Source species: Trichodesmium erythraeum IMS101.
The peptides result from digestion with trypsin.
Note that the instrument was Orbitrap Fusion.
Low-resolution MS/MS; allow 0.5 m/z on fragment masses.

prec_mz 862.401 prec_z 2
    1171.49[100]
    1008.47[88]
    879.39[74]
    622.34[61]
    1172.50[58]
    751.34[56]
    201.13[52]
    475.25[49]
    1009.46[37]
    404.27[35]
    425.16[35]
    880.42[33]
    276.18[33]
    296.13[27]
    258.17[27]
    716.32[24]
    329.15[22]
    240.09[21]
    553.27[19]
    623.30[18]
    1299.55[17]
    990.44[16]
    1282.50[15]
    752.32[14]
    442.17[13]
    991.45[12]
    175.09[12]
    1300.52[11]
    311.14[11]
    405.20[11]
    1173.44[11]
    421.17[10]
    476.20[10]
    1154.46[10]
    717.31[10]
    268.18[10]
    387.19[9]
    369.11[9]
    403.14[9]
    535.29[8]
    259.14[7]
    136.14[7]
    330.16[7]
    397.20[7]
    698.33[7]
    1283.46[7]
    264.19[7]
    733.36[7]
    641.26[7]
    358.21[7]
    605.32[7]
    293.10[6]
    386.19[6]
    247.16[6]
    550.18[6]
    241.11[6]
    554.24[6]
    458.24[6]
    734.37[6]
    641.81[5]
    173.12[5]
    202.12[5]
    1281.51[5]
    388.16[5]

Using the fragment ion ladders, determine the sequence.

The neutral mass of the precursor (m/z 862.401, 2+) is 1722.787 Da.

y series (read from the C-terminus; start 19.018, water plus a proton):
y1 175.09: +156.07 = R
y2 276.18: +101.09 = T
y3 404.27: +128.09 = K/Q
y4 475.25: +70.98 = A
y5 622.34: +147.09 = F
y6 751.34: +129.00 = E
y7 879.39: +128.05 = K/Q
y8 1008.47: +129.08 = E
y9 1171.49: +163.02 = Y
y10 1299.55: +128.06 = K/Q
Last y ion to MH+: 424.24 = residues not identified by this step

From a start of one proton (1.007), the b ions read from the N-terminal end:
b ion 296.13: +295.12 = residues not identified by this step
b ion 425.16: +129.03 = E
b ion 553.27: +128.11 = K/Q
b ion 716.32: +163.05 = Y

Together the steps give [gap 295.12]E(K/Q)YE(K/Q)EFA(K/Q)TR, with each open stretch written as its mass.

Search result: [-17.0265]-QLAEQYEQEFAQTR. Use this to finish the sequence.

[-17.0265]-QLA accounts for the 295.12 gap (calc. 295.153).
Whole peptide: calculated 1722.785 Da, measured 1722.787.

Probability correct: 99%
Assigned peaks: 1171.49 = y9+, 1008.47 = y8+, 879.39 = y7+, 622.34 = y5+, 1172.50 = y9+ M+1, 751.34 = y6+, 475.25 = y4+, 1009.46 = y8+ M+1, 404.27 = y3+, 425.16 = b4+, 880.42 = y7+ M+1, 276.18 = y2+, 296.13 = b3+, 258.17 = y2-H2O+, 716.32 = b6+, 553.27 = b5+, 623.30 = y5+ M+1, 1299.55 = y10+, 990.44 = y8-H2O+, 1282.50 = y10-NH3+, 752.32 = y6+ M+1, 175.09 = y1+, 1300.52 = y10+ M+1, 405.20 = y3+ M+1, 476.20 = y4+ M+1, 1154.46 = y9-NH3+, 717.31 = b6+ M+1, 268.18 = a3+, 387.19 = y3-NH3+, 535.29 = b5-H2O+, 136.14 = immonium Y, 397.20 = a4+, 698.33 = b6-H2O+, 1283.46 = y10-NH3+ M+1, 733.36 = y6-H2O+, 641.26 = y10-H2O++, 605.32 = y5-NH3+, 386.19 = y3-H2O+, 554.24 = b5+ M+1, 458.24 = y4-NH3+, 1281.51 = y10-H2O+